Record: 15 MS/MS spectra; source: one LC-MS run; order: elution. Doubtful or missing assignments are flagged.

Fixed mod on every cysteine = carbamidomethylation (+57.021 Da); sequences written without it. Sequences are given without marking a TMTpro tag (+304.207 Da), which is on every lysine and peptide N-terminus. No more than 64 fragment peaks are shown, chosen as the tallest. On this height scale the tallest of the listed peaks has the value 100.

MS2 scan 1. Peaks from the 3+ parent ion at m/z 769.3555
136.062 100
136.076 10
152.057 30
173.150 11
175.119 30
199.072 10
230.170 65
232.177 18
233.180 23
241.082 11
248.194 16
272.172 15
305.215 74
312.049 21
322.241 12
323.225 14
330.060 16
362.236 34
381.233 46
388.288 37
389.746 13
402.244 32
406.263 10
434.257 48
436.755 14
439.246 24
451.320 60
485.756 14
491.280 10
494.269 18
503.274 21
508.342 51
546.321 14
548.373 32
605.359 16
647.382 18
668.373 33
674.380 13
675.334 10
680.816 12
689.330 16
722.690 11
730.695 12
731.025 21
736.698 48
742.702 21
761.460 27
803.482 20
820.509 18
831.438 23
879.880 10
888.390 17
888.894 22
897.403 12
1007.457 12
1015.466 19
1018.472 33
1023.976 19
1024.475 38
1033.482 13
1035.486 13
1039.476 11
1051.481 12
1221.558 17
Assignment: EGRRS(+79.97)DTCEYCGK, 0.90; or EGRRSDT(+79.97)CEYCGK, 0.05
These differ only in where the modification sits.
PTMs: phosphorylation on S5; Calculated monoisotopic mass: 2305.0478 Da
Fragment matches for the leading candidate: 305.215: cleaved tag, 451.320: y1, 508.342: y2, 736.698: prec-H3PO4+++, 434.257: b1, 668.373: y3, 402.244: b4++, 831.438: y4, 803.482: b4, 647.382: b3, 494.269: b6-H3PO4++, 1221.558: y7, 689.330: b9-H3PO4++, 436.755: b5-H3PO4++, 406.263: a1, 136.076: Imm-Y, 491.280: b2

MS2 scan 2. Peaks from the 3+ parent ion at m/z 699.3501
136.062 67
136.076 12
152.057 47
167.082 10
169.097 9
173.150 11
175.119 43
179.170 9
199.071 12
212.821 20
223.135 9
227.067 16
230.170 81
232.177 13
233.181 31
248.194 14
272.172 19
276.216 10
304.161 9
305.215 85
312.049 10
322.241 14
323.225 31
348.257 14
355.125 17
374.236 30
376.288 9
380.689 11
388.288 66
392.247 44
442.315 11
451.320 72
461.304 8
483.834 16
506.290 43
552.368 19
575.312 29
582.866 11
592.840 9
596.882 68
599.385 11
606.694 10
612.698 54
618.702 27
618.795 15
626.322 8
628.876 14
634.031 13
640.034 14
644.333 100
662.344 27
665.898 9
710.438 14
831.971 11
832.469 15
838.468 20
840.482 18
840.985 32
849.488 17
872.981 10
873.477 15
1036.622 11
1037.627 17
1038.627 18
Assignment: SNS(+79.97)S(+79.97)PEM(+15.99)KK, 0.90
PTMs: phosphorylation on S3, phosphorylation on S4 and oxidation on M7; Calculated monoisotopic mass: 2095.0244 Da
Fragment matches: 305.215: cleaved tag, 451.320: y1, 596.882: y5-CH4SO++, 392.247: b1, 506.290: b2, 575.312: b3-H3PO4, 628.876: y5++, 442.315: y2++

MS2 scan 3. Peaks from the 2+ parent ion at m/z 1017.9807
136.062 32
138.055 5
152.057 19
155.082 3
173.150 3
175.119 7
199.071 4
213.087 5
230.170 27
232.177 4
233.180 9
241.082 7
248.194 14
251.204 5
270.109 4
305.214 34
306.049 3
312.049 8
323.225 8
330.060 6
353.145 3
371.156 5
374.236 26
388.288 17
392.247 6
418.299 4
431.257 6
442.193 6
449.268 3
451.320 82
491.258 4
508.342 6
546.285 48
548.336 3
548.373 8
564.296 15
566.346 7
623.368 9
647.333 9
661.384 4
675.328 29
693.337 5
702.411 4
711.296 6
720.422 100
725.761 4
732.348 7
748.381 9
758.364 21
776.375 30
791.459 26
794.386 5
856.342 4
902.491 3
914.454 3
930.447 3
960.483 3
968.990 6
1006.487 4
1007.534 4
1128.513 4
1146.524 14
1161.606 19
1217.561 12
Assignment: SGDET(+79.97)PGSEAPGDK, 0.98
PTMs: phosphorylation on T5; Calculated monoisotopic mass: 2033.9440 Da
Fragment matches: 720.422: y4, 451.320: y1, 546.285: b3-H2O, 305.214: cleaved tag, 776.375: b5-H3PO4, 675.328: b4-H2O, 791.459: y5, 1161.606: y9, 564.296: b3, 1146.524: b9-H3PO4, 1217.561: b10-H3PO4, 623.368: y3, 566.346: y2, 968.990: prec-H3PO4++, 442.193: int PGSEA, 392.247: b1, 431.257: b2-H2O, 371.156: int PGSE, 693.337: b4, 270.109: int PGD, 856.342: b5-H2O, 1007.534: y7, 702.411: y4-H2O, 548.336: y2-H2O, 902.491: y6-H2O, 449.268: b2, 155.082: int PG, 930.447: b7-H3PO4

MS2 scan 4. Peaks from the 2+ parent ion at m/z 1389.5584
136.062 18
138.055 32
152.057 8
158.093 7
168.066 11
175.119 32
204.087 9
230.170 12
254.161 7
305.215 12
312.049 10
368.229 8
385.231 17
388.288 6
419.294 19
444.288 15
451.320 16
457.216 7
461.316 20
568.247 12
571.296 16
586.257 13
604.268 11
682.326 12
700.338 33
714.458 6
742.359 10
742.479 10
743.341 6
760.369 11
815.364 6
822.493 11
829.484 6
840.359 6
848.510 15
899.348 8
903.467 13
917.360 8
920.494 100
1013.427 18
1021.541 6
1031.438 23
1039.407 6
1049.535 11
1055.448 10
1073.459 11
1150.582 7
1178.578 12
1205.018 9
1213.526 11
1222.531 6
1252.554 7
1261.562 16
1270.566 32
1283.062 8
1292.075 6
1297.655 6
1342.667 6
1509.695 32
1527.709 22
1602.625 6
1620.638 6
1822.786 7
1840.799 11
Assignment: RIACDEEFS(+79.97)DS(+79.97)EDEGEGGRR, 0.90
PTMs: phosphorylation on S9 and phosphorylation on S11; Calculated monoisotopic mass: 2777.0962 Da
Fragment matches: 920.494: b5, 175.119: y1, 1509.695: b10-H3PO4, 461.316: b1, 903.467: b5-NH3, 1178.578: b7, 305.215: cleaved tag, 760.369: y7, 1073.459: y10-H3PO4, 1049.535: b6, 742.359: y7-H2O, 158.093: y1-NH3, 1150.582: a7, 743.341: y7-NH3, 1021.541: a6

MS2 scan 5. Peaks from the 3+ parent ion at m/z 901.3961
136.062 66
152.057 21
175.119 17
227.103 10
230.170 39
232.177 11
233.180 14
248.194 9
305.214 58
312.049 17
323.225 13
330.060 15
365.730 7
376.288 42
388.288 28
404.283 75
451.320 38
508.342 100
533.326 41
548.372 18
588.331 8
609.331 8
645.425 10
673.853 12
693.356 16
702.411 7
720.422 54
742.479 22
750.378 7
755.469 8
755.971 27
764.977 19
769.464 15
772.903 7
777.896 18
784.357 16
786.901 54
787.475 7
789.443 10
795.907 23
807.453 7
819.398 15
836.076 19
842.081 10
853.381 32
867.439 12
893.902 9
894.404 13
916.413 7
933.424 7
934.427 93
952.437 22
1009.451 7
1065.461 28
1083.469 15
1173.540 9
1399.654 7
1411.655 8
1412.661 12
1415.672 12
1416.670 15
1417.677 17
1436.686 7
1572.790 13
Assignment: VECGS(+79.97)DPEENSARS(+79.97)PDGK, 0.50; or VECGS(+79.97)DPEENS(+79.97)ARSPDGK, 0.50
These differ only in where the modification sits.
Fragment matches for the leading candidate: 508.342: y2, 934.427: b6-H3PO4, 404.283: b1, 305.214: cleaved tag, 720.422: y4, 786.901: y12-H3PO4++, 376.288: a1, 533.326: b2, 451.320: y1, 693.356: b3, 819.398: b5-H3PO4, 1572.790: y12-H3PO4, 673.853: y10-H3PO4++, 227.103: int PE, 789.443: y5-H3PO4, 609.331: y9-H3PO4++, 750.378: b4, 702.411: y4-H2O

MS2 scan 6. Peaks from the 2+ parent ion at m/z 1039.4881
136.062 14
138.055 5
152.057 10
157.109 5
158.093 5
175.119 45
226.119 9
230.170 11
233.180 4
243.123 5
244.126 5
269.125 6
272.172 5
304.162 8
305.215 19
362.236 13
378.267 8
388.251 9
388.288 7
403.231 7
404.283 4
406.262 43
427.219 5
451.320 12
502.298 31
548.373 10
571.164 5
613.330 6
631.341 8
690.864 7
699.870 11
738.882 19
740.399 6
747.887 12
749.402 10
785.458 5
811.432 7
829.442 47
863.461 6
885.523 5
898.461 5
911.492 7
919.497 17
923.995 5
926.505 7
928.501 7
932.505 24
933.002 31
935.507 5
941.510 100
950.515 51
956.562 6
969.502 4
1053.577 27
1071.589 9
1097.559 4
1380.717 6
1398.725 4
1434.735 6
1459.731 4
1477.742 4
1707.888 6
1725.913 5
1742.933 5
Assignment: T(+79.97)PGSRQAS(+79.97)PTEVVER, 0.50; or TPGS(+79.97)RQAS(+79.97)PTEVVER, 0.35; or T(+79.97)PGSRQASPT(+79.97)EVVER, 0.10
These differ only in where the modification sits.
Fragment matches for the leading candidate: 829.442: y7, 175.119: y1, 502.298: y4, 305.215: cleaved tag, 747.887: y14-H3PO4++, 304.162: y2, 631.341: y5, 811.432: y7-H2O, 403.231: y3, 613.330: y5-H2O, 158.093: y1-NH3, 427.219: int PTEV, 898.461: y8-H3PO4, 157.109: y1-H2O, 785.458: b5-H3PO4, 1097.559: y10-H3PO4, 969.502: y9-H3PO4

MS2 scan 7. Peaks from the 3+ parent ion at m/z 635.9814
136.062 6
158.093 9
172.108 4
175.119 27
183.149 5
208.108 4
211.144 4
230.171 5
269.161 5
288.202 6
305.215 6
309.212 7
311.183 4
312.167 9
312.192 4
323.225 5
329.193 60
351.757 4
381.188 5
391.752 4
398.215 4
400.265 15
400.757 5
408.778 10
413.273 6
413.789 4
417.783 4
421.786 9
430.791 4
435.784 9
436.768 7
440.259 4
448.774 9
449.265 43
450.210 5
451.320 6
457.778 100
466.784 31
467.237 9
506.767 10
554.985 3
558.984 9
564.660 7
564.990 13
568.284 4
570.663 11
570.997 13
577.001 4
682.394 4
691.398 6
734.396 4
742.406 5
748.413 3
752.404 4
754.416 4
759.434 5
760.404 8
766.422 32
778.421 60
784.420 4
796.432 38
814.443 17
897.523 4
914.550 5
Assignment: RRIS(+79.97)DPLTSS(+79.97)PGR, 0.95
PTMs: phosphorylation on S4 and phosphorylation on S10; Calculated monoisotopic mass: 1904.9195 Da
Fragment matches: 457.778: b5-H3PO4++, 329.193: y3, 796.432: y8-H3PO4, 175.119: y1, 400.265: b4-H3PO4++, 506.767: b5++, 312.167: y3-NH3, 158.093: y1-NH3, 309.212: b2++, 305.215: cleaved tag, 914.550: b5-H3PO4, 311.183: y3-H2O, 312.192: int PLT, 398.215: y4-H3PO4

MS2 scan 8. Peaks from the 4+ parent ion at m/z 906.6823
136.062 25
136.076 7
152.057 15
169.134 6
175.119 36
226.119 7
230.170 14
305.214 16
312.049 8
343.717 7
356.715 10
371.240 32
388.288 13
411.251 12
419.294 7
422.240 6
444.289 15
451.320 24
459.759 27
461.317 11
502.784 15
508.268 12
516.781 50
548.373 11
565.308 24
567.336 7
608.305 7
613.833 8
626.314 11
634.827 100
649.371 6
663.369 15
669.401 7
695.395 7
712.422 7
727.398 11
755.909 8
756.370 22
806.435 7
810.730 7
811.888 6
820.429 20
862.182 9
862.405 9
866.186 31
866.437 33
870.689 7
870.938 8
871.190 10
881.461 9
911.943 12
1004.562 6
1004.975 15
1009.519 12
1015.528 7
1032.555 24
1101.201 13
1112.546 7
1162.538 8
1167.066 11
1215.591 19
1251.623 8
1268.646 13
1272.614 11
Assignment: RPQYS(+79.97)NPPVQGEVM(+15.99)EGADNQGAGEQGRPVR, 0.99
PTMs: phosphorylation on S5 and oxidation on M14; Calculated monoisotopic mass: 3622.6909 Da
Fragment matches: 634.827: y12++, 516.781: b6-H3PO4++, 175.119: y1, 371.240: y3, 459.759: b5-H3PO4++, 565.308: b7-H3PO4++, 1032.555: b6-H3PO4, 756.370: y15++, 820.429: b12-H3PO4++, 305.214: cleaved tag, 663.369: b9-H3PO4++, 1268.646: y12, 1009.519: y10-NH3, 461.317: b1, 727.398: b10-H3PO4++, 626.314: y12-NH3++, 356.715: y6++, 881.461: y8-NH3, 613.833: b8-H3PO4++, 755.909: b11-H3PO4++, 1251.623: y12-NH3, 226.119: int PQ, 136.076: Imm-Y, 695.395: y6-NH3, 567.336: y5-NH3, 712.422: y6, 608.305: int PPVQGE, 669.401: b3-NH3, 343.717: b3++, 811.888: y16-H2O++, 422.240: int PPVQ

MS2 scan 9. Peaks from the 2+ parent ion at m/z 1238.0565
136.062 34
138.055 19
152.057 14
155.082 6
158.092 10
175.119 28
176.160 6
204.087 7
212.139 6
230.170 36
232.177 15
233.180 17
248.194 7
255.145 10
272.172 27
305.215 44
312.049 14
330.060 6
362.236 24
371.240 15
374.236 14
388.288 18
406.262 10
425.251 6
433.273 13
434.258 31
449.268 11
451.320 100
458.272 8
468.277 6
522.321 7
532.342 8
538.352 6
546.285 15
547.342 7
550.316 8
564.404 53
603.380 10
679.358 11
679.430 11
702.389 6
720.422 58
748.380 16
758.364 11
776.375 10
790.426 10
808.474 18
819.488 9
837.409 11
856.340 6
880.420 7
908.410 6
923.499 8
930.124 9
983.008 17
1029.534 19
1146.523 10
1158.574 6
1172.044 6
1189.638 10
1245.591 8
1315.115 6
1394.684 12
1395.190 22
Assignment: GSTES(+79.97)CNTTTEDEDLK, 0.85; or GSTESCNT(+79.97)TTEDEDLK, 0.05
These differ only in where the modification sits.
PTMs: phosphorylation on S5; Calculated monoisotopic mass: 2474.1017 Da
Fragment matches for the leading candidate: 451.320: y1, 564.404: y2, 305.215: cleaved tag, 362.236: b1, 808.474: y4, 748.380: b5-H3PO4, 679.358: b4, 679.430: y3, 449.268: b2, 550.316: b3, 923.499: y5, 522.321: a3, 908.410: b6-H3PO4

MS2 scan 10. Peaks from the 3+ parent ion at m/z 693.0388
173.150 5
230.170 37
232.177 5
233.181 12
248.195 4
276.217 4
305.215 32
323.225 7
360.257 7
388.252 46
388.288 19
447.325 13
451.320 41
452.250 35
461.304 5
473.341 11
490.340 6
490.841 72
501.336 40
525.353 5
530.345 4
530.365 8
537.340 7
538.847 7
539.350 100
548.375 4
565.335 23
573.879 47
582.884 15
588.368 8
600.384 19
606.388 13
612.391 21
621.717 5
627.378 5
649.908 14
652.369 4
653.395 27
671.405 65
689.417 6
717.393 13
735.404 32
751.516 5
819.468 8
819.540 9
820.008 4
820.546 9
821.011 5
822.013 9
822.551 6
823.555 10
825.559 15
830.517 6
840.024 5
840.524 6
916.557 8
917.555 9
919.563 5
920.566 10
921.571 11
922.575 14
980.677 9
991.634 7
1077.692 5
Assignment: M(+15.99)IST(+79.97)PS(+79.97)PKK, 0.95
PTMs: oxidation on M1, phosphorylation on T4 and phosphorylation on S6; Calculated monoisotopic mass: 2076.0913 Da
Fragment matches: 490.841: y3++, 573.879: y5-H3PO4++, 451.320: y1, 501.336: b2-CH4SO, 452.250: b1, 735.404: b4-H3PO4, 305.215: cleaved tag, 565.335: b2, 980.677: y3, 588.368: b3-CH4SO, 537.340: a2, 525.353: y4-H3PO4++, 652.369: b3

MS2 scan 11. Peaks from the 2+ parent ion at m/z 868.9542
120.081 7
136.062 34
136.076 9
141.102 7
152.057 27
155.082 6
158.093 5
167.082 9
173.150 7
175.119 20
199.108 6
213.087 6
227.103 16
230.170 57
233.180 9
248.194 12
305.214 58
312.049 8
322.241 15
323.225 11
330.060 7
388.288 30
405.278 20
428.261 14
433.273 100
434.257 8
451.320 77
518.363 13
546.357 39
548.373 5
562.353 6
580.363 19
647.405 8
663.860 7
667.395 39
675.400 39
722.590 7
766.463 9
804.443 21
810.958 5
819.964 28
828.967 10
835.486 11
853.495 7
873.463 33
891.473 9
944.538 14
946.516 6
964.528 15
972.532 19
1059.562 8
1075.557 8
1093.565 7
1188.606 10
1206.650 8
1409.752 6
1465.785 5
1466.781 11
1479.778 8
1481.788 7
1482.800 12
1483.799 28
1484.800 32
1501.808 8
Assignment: QLEES(+79.97)VSEK, 0.99
PTMs: phosphorylation on S5; Calculated monoisotopic mass: 1735.8890 Da
Fragment matches: 433.273: b1, 451.320: y1, 305.214: cleaved tag, 546.357: b2, 675.400: b3, 667.395: y3, 873.463: b5-H3PO4, 819.964: prec-H3PO4++, 804.443: b4, 405.278: a1, 580.363: y2, 972.532: b6-H3PO4, 964.528: y6-H3PO4, 518.363: a2, 835.486: y5-H3PO4, 1188.606: b8-H3PO4, 766.463: y4, 1059.562: b7-H3PO4, 647.405: a3, 1206.650: y8-H3PO4, 1093.565: y7-H3PO4, 562.353: y2-H2O

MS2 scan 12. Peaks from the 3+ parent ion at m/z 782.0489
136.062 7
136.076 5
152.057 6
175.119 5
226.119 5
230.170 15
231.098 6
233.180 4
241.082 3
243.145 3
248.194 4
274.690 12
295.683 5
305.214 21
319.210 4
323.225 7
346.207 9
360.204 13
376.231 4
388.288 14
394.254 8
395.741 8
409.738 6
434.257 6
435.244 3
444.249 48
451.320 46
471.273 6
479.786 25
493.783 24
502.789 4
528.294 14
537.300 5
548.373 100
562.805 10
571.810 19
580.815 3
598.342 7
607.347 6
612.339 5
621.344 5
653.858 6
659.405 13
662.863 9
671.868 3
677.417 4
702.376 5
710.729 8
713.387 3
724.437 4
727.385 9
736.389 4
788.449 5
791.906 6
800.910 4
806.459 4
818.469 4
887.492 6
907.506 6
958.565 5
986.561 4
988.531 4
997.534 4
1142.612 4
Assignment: EREVS(+79.97)VSS(+79.97)VTEEPK, 0.70; or EREVS(+79.97)VSSVT(+79.97)EEPK, 0.20; or EREVS(+79.97)VS(+79.97)SVTEEPK, 0.05
These differ only in where the modification sits.
Fragment matches for the leading candidate: 548.373: y2, 444.249: b5-H3PO4++, 451.320: y1, 493.783: b6-H3PO4++, 305.214: cleaved tag, 360.204: b3++, 659.405: y3-H2O, 274.690: y2++, 409.738: b4++, 434.257: b1, 907.506: y5, 231.098: int TE, 887.492: b5-H3PO4, 537.300: b7-H3PO4++, 295.683: b2++, 702.376: b3-NH3, 788.449: y4-H2O, 986.561: b6-H3PO4, 806.459: y4, 677.417: y3, 818.469: b4

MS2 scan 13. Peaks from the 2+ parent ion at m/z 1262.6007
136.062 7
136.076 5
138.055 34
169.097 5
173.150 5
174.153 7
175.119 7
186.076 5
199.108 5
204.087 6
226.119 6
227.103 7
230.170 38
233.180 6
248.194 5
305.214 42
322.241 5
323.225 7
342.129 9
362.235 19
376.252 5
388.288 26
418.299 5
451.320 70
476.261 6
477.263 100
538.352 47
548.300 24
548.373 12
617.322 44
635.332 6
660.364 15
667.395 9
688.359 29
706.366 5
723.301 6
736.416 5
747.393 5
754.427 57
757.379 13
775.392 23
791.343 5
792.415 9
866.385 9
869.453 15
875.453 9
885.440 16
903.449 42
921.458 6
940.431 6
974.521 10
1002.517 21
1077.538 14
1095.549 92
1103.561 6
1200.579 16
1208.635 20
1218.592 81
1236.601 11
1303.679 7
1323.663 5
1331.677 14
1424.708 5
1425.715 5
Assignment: GDASAS(+79.97)QVTDIPEDSESK, 0.98
PTMs: phosphorylation on S6; Calculated monoisotopic mass: 2523.1875 Da
Fragment matches: 477.263: b2, 1095.549: y7, 1218.592: b10-H3PO4, 451.320: y1, 754.427: y4, 538.352: y2, 617.322: b4-H2O, 903.449: b7-H3PO4, 305.214: cleaved tag, 688.359: b5-H2O, 548.300: b3, 775.392: b6-H3PO4, 1002.517: b8-H3PO4, 1208.635: y8, 362.235: b1, 869.453: y5, 1077.538: y7-H2O, 1331.677: b11-H3PO4, 667.395: y3, 342.129: int PED, 227.103: int PE, 635.332: b4, 1103.561: b9-H3PO4, 199.108: int PE-CO, 706.366: b5, 1425.715: y10 isotope, 1323.663: y9, 736.416: y4-H2O, 1424.708: y10

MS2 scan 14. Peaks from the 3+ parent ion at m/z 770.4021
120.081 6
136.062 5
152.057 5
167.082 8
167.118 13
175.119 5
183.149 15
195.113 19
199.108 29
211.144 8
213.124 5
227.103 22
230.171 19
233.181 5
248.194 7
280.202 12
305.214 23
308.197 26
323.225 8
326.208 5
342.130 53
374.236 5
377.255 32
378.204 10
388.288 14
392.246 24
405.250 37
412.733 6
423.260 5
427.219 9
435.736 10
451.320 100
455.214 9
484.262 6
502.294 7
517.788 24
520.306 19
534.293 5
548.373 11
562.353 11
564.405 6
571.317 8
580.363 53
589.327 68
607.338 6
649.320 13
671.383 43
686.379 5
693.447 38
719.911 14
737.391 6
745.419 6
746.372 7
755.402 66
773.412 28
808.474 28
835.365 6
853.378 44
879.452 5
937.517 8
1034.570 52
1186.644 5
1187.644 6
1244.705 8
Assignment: SQS(+79.97)PSPPPLPEDLEK, 0.98
PTMs: phosphorylation on S3; Calculated monoisotopic mass: 2308.1849 Da
Fragment matches: 451.320: y1, 589.327: b3-H3PO4, 580.363: y2, 342.130: int PED, 1034.570: y6, 853.378: b5-H2O, 671.383: y9++, 693.447: y3, 405.250: int PPPL, 199.108: int PE-CO, 808.474: y4, 773.412: b5-H3PO4, 308.197: int PPL, 392.246: b1, 517.788: y6++, 305.214: cleaved tag, 227.103: int PE, 195.113: int PP, 520.306: b2, 183.149: int PL-CO, 719.911: y10++, 167.118: int PP-CO, 649.320: int PPLPED, 562.353: y2-H2O, 455.214: int LPED, 937.517: y5, 211.144: int PL, 1244.705: y8, 502.294: b2-H2O, 686.379: b4-H3PO4, 534.293: int PPLPE

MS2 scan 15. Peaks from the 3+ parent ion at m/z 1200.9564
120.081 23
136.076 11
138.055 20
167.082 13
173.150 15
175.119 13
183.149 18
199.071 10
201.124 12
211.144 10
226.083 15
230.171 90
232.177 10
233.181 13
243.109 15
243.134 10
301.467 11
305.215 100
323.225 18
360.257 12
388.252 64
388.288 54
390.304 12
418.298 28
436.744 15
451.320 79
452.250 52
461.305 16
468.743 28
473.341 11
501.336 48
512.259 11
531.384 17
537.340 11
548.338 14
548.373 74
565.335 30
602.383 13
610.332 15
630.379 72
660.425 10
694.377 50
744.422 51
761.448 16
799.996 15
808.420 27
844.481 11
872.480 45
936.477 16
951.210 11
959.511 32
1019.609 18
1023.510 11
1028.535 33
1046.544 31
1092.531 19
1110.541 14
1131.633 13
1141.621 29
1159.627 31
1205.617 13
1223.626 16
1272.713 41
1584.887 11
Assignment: M(+15.99)LENQSSLLS(+79.97)GSSGIFKKDSAS(+79.97)II, 0.20; or M(+15.99)LENQSSLLS(+79.97)GSSGIFKKDS(+79.97)ASII, 0.15; or M(+15.99)LENQSSLLSGSS(+79.97)GIFKKDSAS(+79.97)II, 0.15; or M(+15.99)LENQSSLLSGS(+79.97)SGIFKKDSAS(+79.97)II, 0.15
These differ only in where the modification sits.
Fragment matches for the leading candidate: 305.215: cleaved tag, 630.379: b3-CH4SO, 452.250: b1, 744.422: b4-CH4SO, 694.377: b3, 501.336: b2-CH4SO, 872.480: b5-CH4SO, 1272.713: b9-CH4SO, 959.511: b6-CH4SO, 1159.627: b8-CH4SO, 1046.544: b7-CH4SO, 565.335: b2, 808.420: b4, 120.081: Imm-F, 1092.531: b7-H2O, 1019.609: y7-H3PO4, 936.477: b5, 1223.626: b8, 799.996: y9-H3PO4++, 1110.541: b7, 1205.617: b8-H2O, 537.340: a2, 1023.510: b6

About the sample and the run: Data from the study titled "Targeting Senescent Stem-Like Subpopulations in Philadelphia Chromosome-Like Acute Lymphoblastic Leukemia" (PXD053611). Organism(s): Mus musculus. Digest: trypsin. The mass spectrometer used was Q Exactive HF, with HCD as the fragmentation method.